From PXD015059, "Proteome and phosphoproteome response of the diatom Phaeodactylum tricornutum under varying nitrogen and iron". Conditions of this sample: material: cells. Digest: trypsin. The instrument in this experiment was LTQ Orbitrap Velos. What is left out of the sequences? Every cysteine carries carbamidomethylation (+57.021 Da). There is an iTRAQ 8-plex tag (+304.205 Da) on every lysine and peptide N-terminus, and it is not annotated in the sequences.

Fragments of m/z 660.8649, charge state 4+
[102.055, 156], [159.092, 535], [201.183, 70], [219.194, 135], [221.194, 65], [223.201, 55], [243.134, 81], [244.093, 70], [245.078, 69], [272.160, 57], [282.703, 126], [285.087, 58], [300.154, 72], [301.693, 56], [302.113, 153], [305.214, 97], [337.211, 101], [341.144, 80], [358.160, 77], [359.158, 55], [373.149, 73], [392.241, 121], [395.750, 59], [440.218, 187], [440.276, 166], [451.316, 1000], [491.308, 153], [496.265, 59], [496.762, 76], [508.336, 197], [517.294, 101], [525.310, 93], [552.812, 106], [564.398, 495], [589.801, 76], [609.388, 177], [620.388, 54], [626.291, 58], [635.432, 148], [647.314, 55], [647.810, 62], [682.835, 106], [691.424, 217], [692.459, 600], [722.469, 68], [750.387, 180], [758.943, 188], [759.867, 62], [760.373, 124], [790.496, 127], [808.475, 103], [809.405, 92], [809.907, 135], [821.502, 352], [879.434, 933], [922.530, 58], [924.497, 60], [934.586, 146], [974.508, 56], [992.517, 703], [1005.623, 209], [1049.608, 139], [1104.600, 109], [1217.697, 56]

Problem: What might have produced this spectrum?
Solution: SVGSDEIWDAATVALEGALK - secure

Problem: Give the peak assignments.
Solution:
| m/z | ion |
|---|---|
| 102.055 | immonium E |
| 159.092 | immonium W |
| 243.134 | int EI |
| 245.078 | int DE |
| 272.160 | int ATV |
| 282.703 | y2(2+) |
| 300.154 | int LEG |
| 302.113 | int WD |
| 305.214 | whole tag |
| 358.160 | int DEI |
| 373.149 | int WDA |
| 392.241 | b1 |
| 451.316 | y1 |
| 491.308 | b2 |
| 564.398 | y2 |
| 635.432 | y3 |
| 692.459 | y4 |
| 750.387 | b5 |
| 821.502 | y5 |
| 879.434 | b6 |
| 934.586 | y6 |
| 974.508 | b7-18 |
| 992.517 | b7 |
| 1005.623 | y7 |

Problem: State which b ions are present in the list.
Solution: b1, b2, b5, b6 and b7.

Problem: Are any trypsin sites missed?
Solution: Zero.

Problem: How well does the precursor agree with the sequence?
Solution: The deviation from the calculated m/z of 660.8640 is +1.4 ppm.